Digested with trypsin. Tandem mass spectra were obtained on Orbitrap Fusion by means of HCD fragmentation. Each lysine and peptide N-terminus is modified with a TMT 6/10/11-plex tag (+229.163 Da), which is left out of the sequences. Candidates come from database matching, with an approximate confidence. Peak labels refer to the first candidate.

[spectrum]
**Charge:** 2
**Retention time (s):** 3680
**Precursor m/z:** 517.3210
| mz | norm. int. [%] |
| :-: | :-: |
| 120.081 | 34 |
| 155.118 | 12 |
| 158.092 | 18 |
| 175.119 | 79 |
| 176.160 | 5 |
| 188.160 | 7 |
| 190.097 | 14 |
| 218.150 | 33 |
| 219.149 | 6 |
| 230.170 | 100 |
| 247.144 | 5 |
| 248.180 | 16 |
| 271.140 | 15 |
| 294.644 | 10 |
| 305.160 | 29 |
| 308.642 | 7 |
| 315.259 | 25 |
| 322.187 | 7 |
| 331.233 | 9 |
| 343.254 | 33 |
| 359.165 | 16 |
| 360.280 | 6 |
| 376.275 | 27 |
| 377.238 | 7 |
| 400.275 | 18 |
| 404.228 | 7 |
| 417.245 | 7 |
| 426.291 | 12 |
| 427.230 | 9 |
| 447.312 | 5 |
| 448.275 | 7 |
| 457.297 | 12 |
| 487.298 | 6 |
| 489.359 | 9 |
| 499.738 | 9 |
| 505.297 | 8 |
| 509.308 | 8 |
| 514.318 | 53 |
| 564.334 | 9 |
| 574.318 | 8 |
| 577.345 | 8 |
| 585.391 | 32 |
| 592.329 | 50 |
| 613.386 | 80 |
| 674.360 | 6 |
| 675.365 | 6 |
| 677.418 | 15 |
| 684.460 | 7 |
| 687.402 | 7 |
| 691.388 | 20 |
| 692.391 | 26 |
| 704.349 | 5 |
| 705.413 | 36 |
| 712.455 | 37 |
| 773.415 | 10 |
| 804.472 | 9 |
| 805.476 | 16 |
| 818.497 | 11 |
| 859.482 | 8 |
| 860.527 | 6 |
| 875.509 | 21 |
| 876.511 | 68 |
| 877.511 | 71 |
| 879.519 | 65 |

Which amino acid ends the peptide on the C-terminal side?
R (arginine).

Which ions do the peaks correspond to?
175.119 is y1 +R; 322.187 is y2 +F; 577.345 is y5 +GVV; 691.388 is y6 +N; 343.254 is b1 +L; 457.297 is b2 +N; 514.318 is b3 +G; 613.386 is b4 +V; 712.455 is b5 +V; 158.092 is y1-NH3; 305.160 is y2-NH3; 404.228 is y3-NH3; 674.360 is y6-NH3; 315.259 is a1; 585.391 is a4; 684.460 is a5; 271.140 is internal NGV; 120.081 is Imm-F; 230.170 is tag ion

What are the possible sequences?
* LNGVVFR, almost certain, 99%

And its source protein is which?
Probable 26S proteasome non-ATPase regulatory subunit 3 (Rpn3, P25161), residues 71 to 77 (shared; other genes: 1).

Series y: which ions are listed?
y1, y2, y5 and y6.

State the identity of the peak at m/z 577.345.
Identity of m/z 577.345: y5 - the last 5 residues (GVVFR), charge 1+.

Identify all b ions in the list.
b1, b2, b3, b4 and b5.